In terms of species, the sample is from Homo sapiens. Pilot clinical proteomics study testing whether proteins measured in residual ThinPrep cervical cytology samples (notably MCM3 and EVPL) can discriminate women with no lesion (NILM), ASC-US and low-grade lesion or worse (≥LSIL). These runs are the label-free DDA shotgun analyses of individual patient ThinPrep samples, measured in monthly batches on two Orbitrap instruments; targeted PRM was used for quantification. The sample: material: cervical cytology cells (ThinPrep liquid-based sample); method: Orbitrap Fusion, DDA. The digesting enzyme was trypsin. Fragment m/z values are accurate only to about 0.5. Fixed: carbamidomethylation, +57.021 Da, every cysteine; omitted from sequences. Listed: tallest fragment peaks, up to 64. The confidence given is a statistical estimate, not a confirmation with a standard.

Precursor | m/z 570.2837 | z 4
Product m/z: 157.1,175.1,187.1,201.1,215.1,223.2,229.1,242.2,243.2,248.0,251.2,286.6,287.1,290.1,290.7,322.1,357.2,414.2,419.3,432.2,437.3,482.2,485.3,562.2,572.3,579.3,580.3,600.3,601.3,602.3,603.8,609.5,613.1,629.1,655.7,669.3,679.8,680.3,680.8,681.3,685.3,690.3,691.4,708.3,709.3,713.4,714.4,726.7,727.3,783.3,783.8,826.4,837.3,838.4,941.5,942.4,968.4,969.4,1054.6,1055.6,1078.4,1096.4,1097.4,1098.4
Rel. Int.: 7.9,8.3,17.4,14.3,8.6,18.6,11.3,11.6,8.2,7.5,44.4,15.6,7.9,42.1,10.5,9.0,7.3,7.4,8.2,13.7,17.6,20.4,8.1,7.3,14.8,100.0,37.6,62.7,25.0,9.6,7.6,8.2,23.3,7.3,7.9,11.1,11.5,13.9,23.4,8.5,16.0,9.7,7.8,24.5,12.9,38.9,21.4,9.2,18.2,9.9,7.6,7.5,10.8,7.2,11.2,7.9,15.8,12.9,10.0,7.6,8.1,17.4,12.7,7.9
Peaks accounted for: y2 (322.1), y3 (482.2), y4 (579.3), y4^2+ (290.1), y5 (708.3), y6 (837.3), y7 (968.4), y8 (1096.4), y9^2+ (613.1), y10^2+ (669.3), y11^2+ (727.3), y12^2+ (783.3), b2 (251.2), b3 (437.3), b4 (600.3), b5 (713.4), b5^2+ (357.2), b6 (826.4), b6^2+ (414.2), b7 (941.5), b8 (1054.6), y4-NH3 (562.2), y5-H2O (690.3), y8-H2O (1078.4), y9-H2O^2+ (603.8), a2 (223.2), a4 (572.3), b3-H2O or y6^2+ (419.3), y4 isotope (580.3), b4 isotope (601.3), y5 isotope (709.3), b5 isotope (714.4), y6 isotope (838.4), b7 isotope (942.4), b8 isotope (1055.6), y8 isotope (1097.4)
Best match: HLWYLLDLKQMEEPCRF
Match confidence: confident
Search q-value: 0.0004